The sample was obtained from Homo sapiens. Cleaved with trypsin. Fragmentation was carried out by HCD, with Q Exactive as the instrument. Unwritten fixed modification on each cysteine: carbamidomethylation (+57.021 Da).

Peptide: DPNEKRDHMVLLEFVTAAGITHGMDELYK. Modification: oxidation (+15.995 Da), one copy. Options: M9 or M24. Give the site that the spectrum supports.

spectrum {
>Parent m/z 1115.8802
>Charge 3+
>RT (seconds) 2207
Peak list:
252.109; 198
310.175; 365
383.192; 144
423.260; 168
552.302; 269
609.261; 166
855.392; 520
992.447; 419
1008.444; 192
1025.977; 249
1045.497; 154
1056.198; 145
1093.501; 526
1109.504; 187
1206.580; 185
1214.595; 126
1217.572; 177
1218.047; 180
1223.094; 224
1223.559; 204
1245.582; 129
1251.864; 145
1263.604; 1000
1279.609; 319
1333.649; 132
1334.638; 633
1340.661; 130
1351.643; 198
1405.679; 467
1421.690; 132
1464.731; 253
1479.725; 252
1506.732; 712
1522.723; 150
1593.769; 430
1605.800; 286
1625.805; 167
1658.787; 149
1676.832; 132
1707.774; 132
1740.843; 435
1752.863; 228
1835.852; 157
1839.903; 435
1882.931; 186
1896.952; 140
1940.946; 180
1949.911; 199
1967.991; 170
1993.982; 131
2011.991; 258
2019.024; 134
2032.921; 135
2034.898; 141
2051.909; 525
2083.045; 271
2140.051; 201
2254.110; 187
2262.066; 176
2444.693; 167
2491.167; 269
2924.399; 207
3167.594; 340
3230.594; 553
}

Modification at M9 explains y11 at 1263.604, y12 at 1334.638 and y14 at 1506.732; modification at M24 does not. The modification is on M9: DPNEKRDHM[Oxidation]VLLEFVTAAGITHGMDELYK.

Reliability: 0.95
Identified fragments:
310.18	y2 +YK
423.26	y3 +L
552.30	y4 +E
1093.50	y9
1206.58	y10 +I
1263.60	y11 +G
1334.64	y12 +A
1405.68	y13 +A
1506.73	y14 +T
1605.80	y15 +V
1752.86	y16 +F
3230.59	y28
855.39	b7
992.45	b8 +H
1351.64	b11 +M[Oxidation]VL
1464.73	b12 +L
1593.77	b13 +E
1740.84	b14 +F
1839.90	b15 +V
1940.95	b16 +T
2011.99	b17 +A
2083.05	b18 +A
2140.05	b19 +G
1245.58	y11-H2O
1333.65	b11-H2O
1676.83	b14-CH4SO
1993.98	b17-H2O
2019.02	b18-CH4SO